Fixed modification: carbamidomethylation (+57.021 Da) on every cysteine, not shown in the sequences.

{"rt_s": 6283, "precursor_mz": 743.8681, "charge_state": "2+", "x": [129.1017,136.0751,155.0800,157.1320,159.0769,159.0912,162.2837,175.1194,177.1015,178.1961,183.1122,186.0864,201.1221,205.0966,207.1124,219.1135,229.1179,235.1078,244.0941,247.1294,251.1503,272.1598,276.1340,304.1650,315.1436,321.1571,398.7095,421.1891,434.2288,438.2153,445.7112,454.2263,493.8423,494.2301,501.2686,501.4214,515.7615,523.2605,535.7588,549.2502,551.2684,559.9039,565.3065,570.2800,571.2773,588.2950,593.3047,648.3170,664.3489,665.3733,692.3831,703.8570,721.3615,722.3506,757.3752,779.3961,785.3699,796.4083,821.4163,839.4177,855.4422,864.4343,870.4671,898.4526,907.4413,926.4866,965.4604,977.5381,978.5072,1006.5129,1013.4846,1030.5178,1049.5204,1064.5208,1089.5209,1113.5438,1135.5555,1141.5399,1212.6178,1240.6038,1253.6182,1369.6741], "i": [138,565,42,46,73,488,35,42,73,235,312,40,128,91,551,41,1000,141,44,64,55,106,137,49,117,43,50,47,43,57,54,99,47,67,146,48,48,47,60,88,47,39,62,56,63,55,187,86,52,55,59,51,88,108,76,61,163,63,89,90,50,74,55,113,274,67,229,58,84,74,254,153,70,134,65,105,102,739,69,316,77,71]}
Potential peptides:
* AYWQVHLDQVEV | 99%
Modifications: none | Molecular formula: C69H99N17O20 | Monoisotopic mass: 1485.7252 Da | Mass error: -2.4 ppm | Explained intensity: 53% | Bonds covered: 10 of 11 | From protein: Cathepsin D (CTSD, P07339) | Residues: 268-279 | Species: Homo sapiens | Cleavage: one end was not made by the enzyme | Order not shown by the fragments: A1-Y2
Interpreted peaks: imm Y at 136.0751, imm W at 159.0912, a2 at 207.1124, y2-H2O at 229.1179, b2 at 235.1078, internal-DQ at 244.0941, y2 at 247.1294, internal-HL at 251.1503, internal-WQ at 315.1436, b3 at 421.1891, b4 at 549.2502, b9 2+ at 571.2773, b5 at 648.3170, a6 at 757.3752, b6 at 785.3699, y7-H2O at 821.4163, y7 at 839.4177, a7 at 870.4671, b7 at 898.4526, b8 at 1013.4846, y9-NH3 at 1049.5204, a9 at 1113.5438, b9 at 1141.5399, a10 at 1212.6178, b10 at 1240.6038, b11 at 1369.6741

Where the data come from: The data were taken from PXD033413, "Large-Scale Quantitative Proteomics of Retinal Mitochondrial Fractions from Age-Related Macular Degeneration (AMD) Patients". The sample under study is from Homo sapiens. Conditions of this sample: material: retinal pigment epithelium, organelle-enriched fraction; clinical group: early AMD (Minnesota Grading System stage 2). The proteins had been digested by trypsin. Instrument: Orbitrap Fusion Lumos.